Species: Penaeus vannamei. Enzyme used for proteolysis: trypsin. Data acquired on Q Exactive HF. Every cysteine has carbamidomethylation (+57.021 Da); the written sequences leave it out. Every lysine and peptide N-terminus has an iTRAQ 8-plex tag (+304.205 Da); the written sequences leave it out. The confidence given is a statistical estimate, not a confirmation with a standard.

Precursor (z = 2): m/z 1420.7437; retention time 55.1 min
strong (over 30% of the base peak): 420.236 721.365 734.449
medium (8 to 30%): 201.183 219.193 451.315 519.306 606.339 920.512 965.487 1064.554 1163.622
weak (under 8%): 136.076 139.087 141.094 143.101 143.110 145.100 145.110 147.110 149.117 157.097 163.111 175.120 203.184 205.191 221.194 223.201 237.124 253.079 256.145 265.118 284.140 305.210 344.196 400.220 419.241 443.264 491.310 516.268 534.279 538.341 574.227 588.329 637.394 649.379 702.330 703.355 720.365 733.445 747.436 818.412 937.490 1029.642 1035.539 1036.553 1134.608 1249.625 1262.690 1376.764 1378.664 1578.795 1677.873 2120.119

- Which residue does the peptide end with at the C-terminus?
  Lysine, symbol K.

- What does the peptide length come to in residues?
  20 residues.

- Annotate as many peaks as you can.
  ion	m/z
y1	451.315
y2	637.394
y3	734.449
y5	920.512
y6	1035.539
y7	1134.608
y8	1249.625
y9	1378.664
y11	1578.795
y12	1677.873
y16	2120.119
b1	420.236
b2	519.306
b3	606.339
b4	721.365
b5	818.412
b6	965.487
b7	1064.554
b8	1163.622
b9	1262.690
b3-H2O	588.329
b4-H2O	703.355
a2	491.310
a6	937.490
a7	1036.553
internal-PW-CO	256.145
internal-PW	284.140
internal-PFV	344.196
internal-PFVV	443.264
cleaved tag	305.210

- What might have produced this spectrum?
  DVSDPFVVVSLEDVDGEPWK [very strong]

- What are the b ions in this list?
  b1, b2, b3, b4, b5, b6, b7, b8 and b9.